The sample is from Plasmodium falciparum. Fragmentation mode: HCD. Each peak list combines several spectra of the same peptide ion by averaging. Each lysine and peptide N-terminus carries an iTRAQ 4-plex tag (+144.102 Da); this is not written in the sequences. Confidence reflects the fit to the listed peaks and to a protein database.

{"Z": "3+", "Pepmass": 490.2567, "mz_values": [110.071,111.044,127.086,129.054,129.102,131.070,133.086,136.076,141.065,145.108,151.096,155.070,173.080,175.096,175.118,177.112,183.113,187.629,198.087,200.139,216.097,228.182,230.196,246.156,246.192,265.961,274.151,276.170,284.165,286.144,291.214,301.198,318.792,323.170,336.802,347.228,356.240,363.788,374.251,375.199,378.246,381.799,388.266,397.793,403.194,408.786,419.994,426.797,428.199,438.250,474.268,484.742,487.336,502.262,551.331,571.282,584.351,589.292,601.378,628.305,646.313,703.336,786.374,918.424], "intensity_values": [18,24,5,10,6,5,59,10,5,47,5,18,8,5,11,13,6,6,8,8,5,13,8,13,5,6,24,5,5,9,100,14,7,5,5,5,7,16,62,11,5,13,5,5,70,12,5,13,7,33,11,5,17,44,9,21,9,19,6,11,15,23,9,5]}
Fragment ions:
y1 +K	291.214
y2 +M(ox)	438.250
y3 +L	551.331
y3²⁺	276.170
y8³⁺	323.170
b1 +E	274.151
b2 +E	403.194
b3 +V	502.262
b4 +S	589.292
b5 +G	646.313
b6 +G	703.336
b8 +TN	918.424
y2-CH4SO	374.251
y3-CH4SO	487.336
y4-CH4SO	601.378
b4-H2O	571.282
b5-H2O	628.305
b7-H2O	786.374
a1	246.156
a2	375.199
a3	474.268
internal TN-H2O	198.087
internal TN	216.097
cleaved tag	145.108
Peptide: EEVSGGTNLM(ox)K
Confidence: 0.99
Share of listed intensity explained: 59%